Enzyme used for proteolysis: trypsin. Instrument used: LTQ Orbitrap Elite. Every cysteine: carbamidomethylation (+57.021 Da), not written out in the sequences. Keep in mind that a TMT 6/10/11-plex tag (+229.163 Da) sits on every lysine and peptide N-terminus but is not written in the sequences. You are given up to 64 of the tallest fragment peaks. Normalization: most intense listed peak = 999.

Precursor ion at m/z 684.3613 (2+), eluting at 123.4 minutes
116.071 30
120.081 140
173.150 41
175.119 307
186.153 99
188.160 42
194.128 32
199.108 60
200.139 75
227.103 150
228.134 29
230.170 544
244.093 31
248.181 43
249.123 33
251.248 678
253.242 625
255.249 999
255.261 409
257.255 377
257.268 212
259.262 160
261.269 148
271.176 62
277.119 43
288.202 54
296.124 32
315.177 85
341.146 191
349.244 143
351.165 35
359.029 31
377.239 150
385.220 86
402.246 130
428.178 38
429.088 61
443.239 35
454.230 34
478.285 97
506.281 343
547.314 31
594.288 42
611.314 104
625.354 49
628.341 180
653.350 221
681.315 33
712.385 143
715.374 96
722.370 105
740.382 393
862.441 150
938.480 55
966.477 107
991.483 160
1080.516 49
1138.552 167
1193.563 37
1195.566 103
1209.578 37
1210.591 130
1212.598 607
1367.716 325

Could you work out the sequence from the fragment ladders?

With a charge of 2+, the precursor at m/z 684.3613 amounts to 1366.708 Da as a neutral molecule.

y series, read from the C-terminus, starting from water plus a proton (19.018):
y1 175.119: +156.101 = R
y2 288.202: +113.083 = L/I
y3 402.246: +114.044 = N
y5 628.341: +226.095 = a gap that could be E + P
y6 715.374: +87.033 = S
y7 862.441: +147.067 = F
y8 991.483: +129.042 = E
Remaining mass between the last y ion and MH+: 376.23 = F with the terminal +229.16

b ions in order from the N-terminus, measured from a proton (1.007):
b1 377.239: +376.232 = F with the terminal +229.16
b2 506.281: +129.042 = E
b3 653.350: +147.069 = F
b4 740.382: +87.032 = S
b6 966.477: +226.095 = a gap that could be E + P
b7 1080.516: +114.039 = N
How far from the last b ion to MH+ minus water? 269.19 = a gap that could be L/I + R

Partial sequence: FEFS<gap 226.095>NLR. Leu and Ile weigh the same, so both are written L.

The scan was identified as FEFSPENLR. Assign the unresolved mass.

PE weighs 226.095, for the gap of 226.095.
The peptide's calculated mass is 1366.708 Da.

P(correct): 0.99
Assigned peaks: y1 = 175.119, y2 = 288.202, y3 = 402.246, y5 = 628.341, y6 = 715.374, y7 = 862.441, y8 = 991.483, b1 = 377.239, b2 = 506.281, b3 = 653.350, b4 = 740.382, b6 = 966.477, b7 = 1080.516, y2-NH3 = 271.176, y3-NH3 = 385.220, y5-NH3 = 611.314, b4-H2O = 722.370, a1 = 349.244, a2 = 478.285, a3 = 625.354, a4 = 712.385, a6 = 938.480, p = 1367.716, int(PEN) = 341.146, int(SPEN) = 428.178, int(PENL) = 454.230, immonium F = 120.081, intact tag = 230.170